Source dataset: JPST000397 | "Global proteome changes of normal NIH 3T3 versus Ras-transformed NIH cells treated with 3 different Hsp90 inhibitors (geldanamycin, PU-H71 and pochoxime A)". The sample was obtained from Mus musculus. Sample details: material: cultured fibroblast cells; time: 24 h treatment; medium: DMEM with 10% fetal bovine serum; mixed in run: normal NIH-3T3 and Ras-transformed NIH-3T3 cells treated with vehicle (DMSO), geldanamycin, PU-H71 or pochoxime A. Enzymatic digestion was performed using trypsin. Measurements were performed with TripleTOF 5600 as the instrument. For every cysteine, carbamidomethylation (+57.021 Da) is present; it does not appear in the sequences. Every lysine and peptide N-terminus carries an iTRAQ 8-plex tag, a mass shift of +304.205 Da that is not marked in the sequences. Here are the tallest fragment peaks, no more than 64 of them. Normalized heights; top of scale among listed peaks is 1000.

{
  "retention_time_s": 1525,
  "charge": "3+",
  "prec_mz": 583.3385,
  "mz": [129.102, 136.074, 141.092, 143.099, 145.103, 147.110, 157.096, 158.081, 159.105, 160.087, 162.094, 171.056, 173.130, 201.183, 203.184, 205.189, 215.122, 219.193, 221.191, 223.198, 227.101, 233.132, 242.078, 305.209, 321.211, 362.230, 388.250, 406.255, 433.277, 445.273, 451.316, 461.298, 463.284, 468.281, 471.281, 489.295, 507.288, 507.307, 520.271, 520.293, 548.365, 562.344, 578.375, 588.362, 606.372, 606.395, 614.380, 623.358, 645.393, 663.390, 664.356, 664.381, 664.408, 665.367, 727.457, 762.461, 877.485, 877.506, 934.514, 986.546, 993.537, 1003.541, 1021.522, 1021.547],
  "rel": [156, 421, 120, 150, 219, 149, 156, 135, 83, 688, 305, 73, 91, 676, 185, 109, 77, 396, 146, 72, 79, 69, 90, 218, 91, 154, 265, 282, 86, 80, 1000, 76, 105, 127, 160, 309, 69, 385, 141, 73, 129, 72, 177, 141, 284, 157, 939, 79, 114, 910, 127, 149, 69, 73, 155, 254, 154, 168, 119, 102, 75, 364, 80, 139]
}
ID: TTVGVDGSLYK
Confidence in the match: almost certain
Modified residues: only the fixed ones
Formula: C64[13C]14H130N18[15N]2O24
Monoisotopic mass: 1746.9977 Da
Explained intensity: 51%
Bonds covered: 10 of 10
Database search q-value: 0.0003
Protein's organism: Mus musculus
Peak labels:
129.102,int(VG-CO)
136.074,immonium Y
157.096,int(VG)
305.209,intact tag
406.255,b1
451.316,y1
489.295,b2-H2O
507.307,b2
578.375,a3
588.362,b3-H2O
606.372,b3
614.380,y2
645.393,b4-H2O
663.390,b4
727.457,y3
762.461,b5
877.485,b6
934.514,b7
986.546,y6
1003.541,b8-H2O
1021.547,b8